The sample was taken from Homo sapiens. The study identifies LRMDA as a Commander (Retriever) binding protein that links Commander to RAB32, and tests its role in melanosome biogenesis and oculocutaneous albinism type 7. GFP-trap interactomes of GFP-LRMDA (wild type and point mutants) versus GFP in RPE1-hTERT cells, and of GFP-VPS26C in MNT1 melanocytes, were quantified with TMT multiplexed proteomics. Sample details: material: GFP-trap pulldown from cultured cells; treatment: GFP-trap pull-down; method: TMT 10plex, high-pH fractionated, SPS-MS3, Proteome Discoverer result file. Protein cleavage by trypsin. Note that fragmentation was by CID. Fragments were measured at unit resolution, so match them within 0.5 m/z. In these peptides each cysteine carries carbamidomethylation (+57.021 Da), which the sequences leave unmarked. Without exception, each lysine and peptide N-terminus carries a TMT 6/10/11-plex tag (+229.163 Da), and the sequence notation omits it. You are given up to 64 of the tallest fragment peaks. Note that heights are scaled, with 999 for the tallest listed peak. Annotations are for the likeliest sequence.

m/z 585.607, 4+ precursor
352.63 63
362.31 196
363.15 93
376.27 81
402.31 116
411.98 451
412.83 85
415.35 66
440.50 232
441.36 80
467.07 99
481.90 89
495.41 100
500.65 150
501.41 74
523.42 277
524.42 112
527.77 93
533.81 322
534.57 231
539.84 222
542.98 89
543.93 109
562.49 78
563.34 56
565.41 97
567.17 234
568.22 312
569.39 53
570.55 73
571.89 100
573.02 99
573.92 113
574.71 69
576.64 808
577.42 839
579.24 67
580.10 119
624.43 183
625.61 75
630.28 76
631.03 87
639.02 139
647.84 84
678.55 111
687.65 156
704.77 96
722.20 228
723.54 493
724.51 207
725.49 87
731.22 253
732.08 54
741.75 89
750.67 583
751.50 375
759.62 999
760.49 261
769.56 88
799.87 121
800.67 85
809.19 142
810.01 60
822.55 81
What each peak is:
- 624.43: b4
- 625.61: b4+i
- 630.28: y9^2
- 687.65: y10^2
- 723.54: b5
- 724.51: b5+i
- 731.22: y11^2
- 759.62: y12^2
- 809.19: y13^2
- 822.55: b6
Rank 1: LPLAVVGSNTIIEVN[Deamidated]GKR [90%]
Modifications: deamidation on N15
Calculated mass: 2338.3990 Da
Matched intensity: 23%
Bond coverage: 6 of 17
Precursor neutral mass: 2338.399 Da